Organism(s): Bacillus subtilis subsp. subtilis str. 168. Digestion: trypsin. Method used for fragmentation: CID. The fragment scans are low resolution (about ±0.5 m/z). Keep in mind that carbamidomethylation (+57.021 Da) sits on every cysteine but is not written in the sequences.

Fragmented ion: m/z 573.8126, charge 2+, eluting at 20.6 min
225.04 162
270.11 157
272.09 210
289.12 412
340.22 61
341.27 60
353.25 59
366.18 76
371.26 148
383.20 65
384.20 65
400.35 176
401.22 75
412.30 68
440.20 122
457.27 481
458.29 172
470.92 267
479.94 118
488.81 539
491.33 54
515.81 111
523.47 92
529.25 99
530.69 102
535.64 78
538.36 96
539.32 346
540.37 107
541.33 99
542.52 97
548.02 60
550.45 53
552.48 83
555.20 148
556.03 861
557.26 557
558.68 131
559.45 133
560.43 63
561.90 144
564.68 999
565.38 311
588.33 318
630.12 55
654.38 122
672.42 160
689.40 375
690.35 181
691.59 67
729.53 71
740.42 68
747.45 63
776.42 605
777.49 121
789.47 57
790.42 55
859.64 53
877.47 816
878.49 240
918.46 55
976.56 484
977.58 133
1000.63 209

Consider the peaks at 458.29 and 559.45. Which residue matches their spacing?
The separation is 101.16, consistent with threonine (T) at residue mass 101.05.

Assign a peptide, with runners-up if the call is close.
1. VAVTSTMGPGVK, 99%

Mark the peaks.
m/z 564.68: p-H2O++
m/z 877.47: y9
m/z 776.42: y8
m/z 488.81: y10++
m/z 976.56: y10
m/z 457.27: y5
m/z 689.40: y7
m/z 588.33: y6
m/z 878.49: y9 isotope
m/z 1000.63: b11
m/z 400.35: y4
m/z 458.29: b5
m/z 672.42: b7-H2O or y7-NH3
m/z 270.11: b3
m/z 371.26: b4
m/z 977.58: y10 isotope
m/z 559.45: b6
m/z 440.20: b5-H2O or y5-NH3
m/z 777.49: y8 isotope
m/z 479.94: y10-H2O++
m/z 729.53: b8-H2O
m/z 383.20: y4-NH3
m/z 560.43: b6 isotope
m/z 747.45: b8
m/z 353.25: b4-H2O